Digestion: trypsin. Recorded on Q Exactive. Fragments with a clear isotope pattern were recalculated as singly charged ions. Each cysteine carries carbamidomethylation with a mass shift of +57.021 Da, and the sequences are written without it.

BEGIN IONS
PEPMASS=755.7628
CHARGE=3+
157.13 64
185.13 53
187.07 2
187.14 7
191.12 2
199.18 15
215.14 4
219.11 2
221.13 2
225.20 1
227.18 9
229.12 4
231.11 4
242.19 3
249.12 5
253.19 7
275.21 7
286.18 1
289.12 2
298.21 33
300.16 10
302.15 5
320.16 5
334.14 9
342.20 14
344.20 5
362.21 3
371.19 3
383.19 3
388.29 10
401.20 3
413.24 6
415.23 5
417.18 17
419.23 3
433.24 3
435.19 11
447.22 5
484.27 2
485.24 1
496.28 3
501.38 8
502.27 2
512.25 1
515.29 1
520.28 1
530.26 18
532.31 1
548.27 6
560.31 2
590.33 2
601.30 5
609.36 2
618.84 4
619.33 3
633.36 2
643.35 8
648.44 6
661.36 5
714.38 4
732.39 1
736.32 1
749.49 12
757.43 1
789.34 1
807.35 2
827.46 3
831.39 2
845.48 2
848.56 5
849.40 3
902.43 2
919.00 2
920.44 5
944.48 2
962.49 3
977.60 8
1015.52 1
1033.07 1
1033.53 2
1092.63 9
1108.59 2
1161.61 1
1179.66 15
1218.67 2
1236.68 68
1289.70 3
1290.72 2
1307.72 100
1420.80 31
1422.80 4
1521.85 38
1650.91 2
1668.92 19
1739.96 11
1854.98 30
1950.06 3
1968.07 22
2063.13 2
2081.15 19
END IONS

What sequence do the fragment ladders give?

Precursor record: m/z 755.7628 | charge 3+ | neutral mass 2264.267 Da.

Take water plus a proton (19.018) as the start and read the y series from the C-terminus:
y2 275.21: +256.19 = a gap consistent with K + K
y3 388.29: +113.08 = L/I
y4 501.38: +113.09 = L/I
y5 648.44: +147.06 = F
y6 749.49: +101.05 = T
y7 848.56: +99.07 = V
y8 977.60: +129.04 = E
y9 1092.63: +115.03 = D
y10 1179.66: +87.03 = S
y11 1236.68: +57.02 = G
y12 1307.72: +71.04 = A
y13 1420.80: +113.08 = L/I
y14 1521.85: +101.05 = T
y15 1668.92: +147.07 = F
y16 1739.96: +71.04 = A
y17 1854.98: +115.02 = D
y18 1968.07: +113.09 = L/I
y19 2081.15: +113.08 = L/I
From the end of the y ladder to the whole peptide (MH+): 184.12 = maybe A + L/I; order not shown

With a proton (1.007) as the starting point, the b ladder from the N-terminus reads:
b2 185.13: +184.12 = maybe A + L/I; order not shown
b3 298.21: +113.08 = L/I
b? 845.48: +547.27 = an open gap

Together the steps give <gap 184.12>LLDAFTLAGSDEVTFLL<gap 256.19>, with each open stretch written as its mass. Each L may be isoleucine.

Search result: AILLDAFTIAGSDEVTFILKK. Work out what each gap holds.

AI weighs 184.121, for the gap of 184.12.
KK weighs 256.190, for the gap of 256.19.
Its calculated mass is 2264.267 Da, and the precursor gives 2264.267.

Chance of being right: 0.99
Peak assignments: [(275.21, "y2"), (388.29, "y3"), (501.38, "y4"), (648.44, "y5"), (749.49, "y6"), (848.56, "y7"), (977.60, "y8"), (1092.63, "y9"), (1179.66, "y10"), (1236.68, "y11"), (618.84, "y11++"), (1307.72, "y12"), (1420.80, "y13"), (1521.85, "y14"), (1668.92, "y15"), (1739.96, "y16"), (1854.98, "y17"), (1968.07, "y18"), (2081.15, "y19"), (185.13, "b2"), (298.21, "b3"), (845.48, "b8"), (1218.67, "y11-H2O"), (1289.70, "y12-H2O"), (1650.91, "y15-H2O"), (919.00, "y17-H2O++"), (1950.06, "y18-H2O"), (2063.13, "y19-H2O"), (827.46, "b8-H2O"), (157.13, "a2"), (187.07, "int(DA)"), (187.14, "int(TI-CO)"), (191.12, "int(AF-CO)"), (199.18, "int(IL-CO)"), (215.14, "int(TI)"), (219.11, "int(AF)"), (221.13, "int(FT-CO)"), (227.18, "int(IL)"), (229.12, "int(LD)"), (231.11, "int(FT-H2O)"), (242.19, "int(LK)"), (249.12, "int(FT)"), (286.18, "int(TIA)"), (300.16, "int(LDA)"), (302.15, "int(AFT-H2O)"), (320.16, "int(AFT)"), (334.14, "int(DAF)"), (342.20, "int(LLD)"), (344.20, "int(FTI-H2O)"), (362.21, "int(FTI)"), (413.24, "int(LLDA)"), (433.24, "int(AFTI)"), (435.19, "int(DAFT)"), (447.22, "int(LDAF)")]